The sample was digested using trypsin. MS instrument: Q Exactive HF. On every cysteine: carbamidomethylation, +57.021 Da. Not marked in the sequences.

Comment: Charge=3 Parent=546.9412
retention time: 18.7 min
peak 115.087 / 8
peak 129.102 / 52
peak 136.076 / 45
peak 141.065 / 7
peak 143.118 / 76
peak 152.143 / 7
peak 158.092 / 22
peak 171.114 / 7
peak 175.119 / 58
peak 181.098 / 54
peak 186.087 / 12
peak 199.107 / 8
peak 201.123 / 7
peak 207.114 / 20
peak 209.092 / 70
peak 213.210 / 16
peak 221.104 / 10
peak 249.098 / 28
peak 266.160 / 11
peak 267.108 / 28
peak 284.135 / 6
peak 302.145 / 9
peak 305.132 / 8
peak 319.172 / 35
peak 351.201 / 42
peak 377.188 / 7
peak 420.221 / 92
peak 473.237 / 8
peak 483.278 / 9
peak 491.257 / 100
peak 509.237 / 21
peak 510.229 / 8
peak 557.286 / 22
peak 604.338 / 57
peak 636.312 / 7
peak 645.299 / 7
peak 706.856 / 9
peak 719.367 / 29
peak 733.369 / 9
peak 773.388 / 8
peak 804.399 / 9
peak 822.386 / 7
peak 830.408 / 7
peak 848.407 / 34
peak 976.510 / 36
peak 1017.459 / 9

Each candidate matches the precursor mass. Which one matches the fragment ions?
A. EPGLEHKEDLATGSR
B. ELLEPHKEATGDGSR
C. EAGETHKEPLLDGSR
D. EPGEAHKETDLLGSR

A, i.e. EPGLEHKEDLATGSR. Matched b and y ions stand at 10 for A, 4 for B, 2 for C and 3 for D.

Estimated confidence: secure
Fragment annotation:
* 175.119 = y1
* 319.172 = y3
* 420.221 = y4
* 491.257 = y5
* 604.338 = y6
* 719.367 = y7
* 848.407 = y8
* 976.510 = y9
* 557.286 = y10(2+)
* 706.856 = y13(2+)
* 158.092 = y1-17
* 302.145 = y3-17
* 830.408 = y8-18
* 209.092 = b2-18
* 645.299 = b6-18
* 773.388 = b7-18
* 1017.459 = b9-18
* 509.237 = b9-18(2+)
* 199.107 = a2
* 143.118 = internal GL-28
* 171.114 = internal GL
* 249.098 = internal EH-18
* 266.160 = internal HK
* 267.108 = internal EH
* 510.229 = internal HKED